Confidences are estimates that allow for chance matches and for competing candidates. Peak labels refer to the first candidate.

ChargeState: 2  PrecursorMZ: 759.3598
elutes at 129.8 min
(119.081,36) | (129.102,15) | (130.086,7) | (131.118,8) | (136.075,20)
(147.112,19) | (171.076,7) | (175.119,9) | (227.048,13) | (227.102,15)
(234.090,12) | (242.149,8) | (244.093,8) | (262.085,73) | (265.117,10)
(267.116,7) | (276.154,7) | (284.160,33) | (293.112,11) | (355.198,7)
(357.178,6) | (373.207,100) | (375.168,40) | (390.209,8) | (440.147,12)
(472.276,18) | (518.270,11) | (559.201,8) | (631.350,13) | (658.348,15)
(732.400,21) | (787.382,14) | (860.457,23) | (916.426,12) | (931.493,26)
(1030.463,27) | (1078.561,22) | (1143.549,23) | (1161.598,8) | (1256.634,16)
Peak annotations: 129.102 [y1-H2O+] | 130.086 [y1-NH3+] | 147.112 [y1+] | 227.102 [internal-PE] | 234.090 [a2+] | 244.093 [internal-NE] | 262.085 [b2+] | 276.154 [y2+] | 355.198 [y3-H2O+] | 357.178 [internal-LNE] | 373.207 [y3+] | 375.168 [b3+] | 472.276 [y4+] | 787.382 [y7+] | 916.426 [y8+] | 1030.463 [y9+] | 1143.549 [y10+] | 1256.634 [y11+]
Best hit: TC(cam)LLNEEGEVPEK
How sure: high
Chemical formula: C63H104N16O25S
Monoisotopic mass: 1516.7079 Da
Bond coverage: 9 of 12
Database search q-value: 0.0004
From protein: Glutamine synthetase (glulb, Q7ZVF2)
Residues: 358-370
Species: Danio rerio
Measured neutral mass: 1516.705 Da
Looks chimeric with: YEM(ox)FAQTLQQSR (2+), giving 175.119 [y1+] | 293.112 [b2+] | 390.209 [y3+] | 440.147 [b3+] | 518.270 [y4+] | 631.350 [y5+] | 732.400 [y6+] | 860.457 [y7+] | 931.493 [y8+] | 1078.561 [y9+]

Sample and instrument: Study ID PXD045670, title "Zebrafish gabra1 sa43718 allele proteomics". The sample was taken from Danio rerio. The sample: material: whole brain homogenate. Peptides were produced with trypsin as the protease. MS instrument: Q Exactive.